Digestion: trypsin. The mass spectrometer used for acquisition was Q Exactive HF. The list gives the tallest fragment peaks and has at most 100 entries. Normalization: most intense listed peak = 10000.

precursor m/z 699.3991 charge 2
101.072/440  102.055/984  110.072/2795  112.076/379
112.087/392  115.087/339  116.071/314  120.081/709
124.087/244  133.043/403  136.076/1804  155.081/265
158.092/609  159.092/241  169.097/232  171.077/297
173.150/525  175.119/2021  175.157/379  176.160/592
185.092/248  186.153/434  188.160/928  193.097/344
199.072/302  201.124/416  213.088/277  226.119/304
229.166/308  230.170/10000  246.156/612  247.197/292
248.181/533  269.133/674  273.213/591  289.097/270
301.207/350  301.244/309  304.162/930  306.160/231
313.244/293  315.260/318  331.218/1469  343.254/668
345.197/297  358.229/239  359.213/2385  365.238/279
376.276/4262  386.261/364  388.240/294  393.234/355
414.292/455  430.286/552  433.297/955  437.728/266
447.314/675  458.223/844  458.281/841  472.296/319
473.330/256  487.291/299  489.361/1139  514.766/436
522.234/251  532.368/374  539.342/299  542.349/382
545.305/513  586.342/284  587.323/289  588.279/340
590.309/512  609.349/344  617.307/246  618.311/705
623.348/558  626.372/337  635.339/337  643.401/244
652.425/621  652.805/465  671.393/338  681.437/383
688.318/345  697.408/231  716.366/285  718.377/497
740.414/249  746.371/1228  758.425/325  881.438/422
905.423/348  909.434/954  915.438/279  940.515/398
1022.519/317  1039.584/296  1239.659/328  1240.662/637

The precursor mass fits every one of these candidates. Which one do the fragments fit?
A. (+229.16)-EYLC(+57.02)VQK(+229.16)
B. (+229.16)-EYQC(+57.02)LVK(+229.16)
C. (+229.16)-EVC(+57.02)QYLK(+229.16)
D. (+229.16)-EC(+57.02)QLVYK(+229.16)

C, that is, (+229.16)-EVC(+57.02)QYLK(+229.16). Matching b and y ions: 4 for A, 4 for B, 11 for C and 5 for D.

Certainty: 98%
Identified fragments:
101.072 → imm(Q)
102.055 → imm(E)
133.043 → imm(C(cam))
136.076 → imm(Y)
230.170 → cleaved tag
331.218 → a1
359.213 → b1
376.276 → y1
430.286 → a2
458.281 → b2
489.361 → y2
618.311 → b3
652.425 → y3
718.377 → a4
746.371 → b4
881.438 → a5
909.434 → b5
940.515 → y5
1022.519 → b6
1039.584 → y6